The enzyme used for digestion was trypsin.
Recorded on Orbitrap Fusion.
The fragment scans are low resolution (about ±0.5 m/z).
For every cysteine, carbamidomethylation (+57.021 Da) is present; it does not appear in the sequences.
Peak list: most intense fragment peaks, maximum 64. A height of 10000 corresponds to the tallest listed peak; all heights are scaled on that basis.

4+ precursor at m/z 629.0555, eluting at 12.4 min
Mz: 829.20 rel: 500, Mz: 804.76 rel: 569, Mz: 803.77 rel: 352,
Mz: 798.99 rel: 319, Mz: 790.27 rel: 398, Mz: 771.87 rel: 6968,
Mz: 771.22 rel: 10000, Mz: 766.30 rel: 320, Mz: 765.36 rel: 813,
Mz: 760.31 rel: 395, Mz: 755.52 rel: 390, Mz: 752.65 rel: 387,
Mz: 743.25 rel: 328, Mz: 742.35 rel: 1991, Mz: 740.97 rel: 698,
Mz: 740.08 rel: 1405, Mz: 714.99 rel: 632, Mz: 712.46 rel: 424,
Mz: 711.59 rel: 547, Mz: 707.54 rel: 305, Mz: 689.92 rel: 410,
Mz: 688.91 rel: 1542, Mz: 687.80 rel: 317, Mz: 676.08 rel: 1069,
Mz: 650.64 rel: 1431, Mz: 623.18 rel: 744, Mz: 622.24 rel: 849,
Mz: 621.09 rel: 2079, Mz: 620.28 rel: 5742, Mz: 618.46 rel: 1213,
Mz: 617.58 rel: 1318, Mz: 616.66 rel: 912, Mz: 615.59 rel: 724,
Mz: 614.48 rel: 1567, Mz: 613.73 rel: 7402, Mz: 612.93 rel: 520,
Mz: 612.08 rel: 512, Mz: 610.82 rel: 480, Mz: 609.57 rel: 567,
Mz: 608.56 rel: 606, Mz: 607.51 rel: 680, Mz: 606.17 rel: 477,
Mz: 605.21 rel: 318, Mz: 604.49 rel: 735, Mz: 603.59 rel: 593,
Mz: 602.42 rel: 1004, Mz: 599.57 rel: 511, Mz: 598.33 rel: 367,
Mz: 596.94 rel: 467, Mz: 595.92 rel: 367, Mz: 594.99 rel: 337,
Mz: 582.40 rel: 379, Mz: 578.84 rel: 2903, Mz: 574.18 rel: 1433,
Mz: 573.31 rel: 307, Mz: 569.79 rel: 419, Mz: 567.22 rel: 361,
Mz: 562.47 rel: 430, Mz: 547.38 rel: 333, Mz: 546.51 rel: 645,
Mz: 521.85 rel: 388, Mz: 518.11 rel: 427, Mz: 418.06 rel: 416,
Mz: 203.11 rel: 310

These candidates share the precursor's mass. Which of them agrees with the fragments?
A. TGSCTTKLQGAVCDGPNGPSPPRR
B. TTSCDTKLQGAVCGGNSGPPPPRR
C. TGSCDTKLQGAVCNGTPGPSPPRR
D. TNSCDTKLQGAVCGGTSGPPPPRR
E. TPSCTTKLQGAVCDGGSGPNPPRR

Which one? B, TTSCDTKLQGAVCGGNSGPPPPRR.

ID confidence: 99%
Fragment annotation:
  203.11 b2
  574.18 y17³⁺
  616.66 y18³⁺
  617.58 y12-H2O²⁺
  650.64 y19³⁺
  676.08 y13²⁺
  688.91 y20³⁺
  740.08 y15²⁺
  742.35 y21³⁺
  771.22 y22³⁺